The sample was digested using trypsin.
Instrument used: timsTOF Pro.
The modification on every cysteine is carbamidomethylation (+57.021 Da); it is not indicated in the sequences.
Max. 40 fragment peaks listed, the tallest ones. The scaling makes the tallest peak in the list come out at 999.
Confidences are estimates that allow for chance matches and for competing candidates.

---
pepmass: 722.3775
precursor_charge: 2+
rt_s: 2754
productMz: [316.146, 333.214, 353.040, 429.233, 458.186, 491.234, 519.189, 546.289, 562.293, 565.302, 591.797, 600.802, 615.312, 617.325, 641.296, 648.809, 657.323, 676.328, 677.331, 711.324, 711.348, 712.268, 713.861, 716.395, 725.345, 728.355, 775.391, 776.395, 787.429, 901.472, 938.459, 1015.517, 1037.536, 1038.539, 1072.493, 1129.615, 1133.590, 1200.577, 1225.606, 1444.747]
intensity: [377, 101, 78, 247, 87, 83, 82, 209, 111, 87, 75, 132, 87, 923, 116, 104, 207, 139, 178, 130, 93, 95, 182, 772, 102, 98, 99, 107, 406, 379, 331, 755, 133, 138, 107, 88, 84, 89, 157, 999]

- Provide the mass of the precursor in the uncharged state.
  (m/z − 1.00728) × 2 = 1442.740 Da.

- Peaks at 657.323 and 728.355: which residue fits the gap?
  The gap comes to 71.032. The residue that fits is alanine (A), residue mass 71.037.

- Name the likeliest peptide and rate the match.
  SLDINNAVANEGVK, probability 99%

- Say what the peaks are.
  y5 at 546.289, y6 at 617.325, y7 at 716.395, y8 at 787.429, y9 at 901.472, y10 at 1015.517, b3 at 316.146, b4 at 429.233, b6 at 657.323, b7 at 728.355, y12-18 at 1225.606, b7-17 at 711.324, p-17^2 at 713.861
Probably co-isolated: LEYVYVNDNVSK (2+, m/z 721.86): y3 at 333.214, y6 at 676.328, y7 at 775.391, y8 at 938.459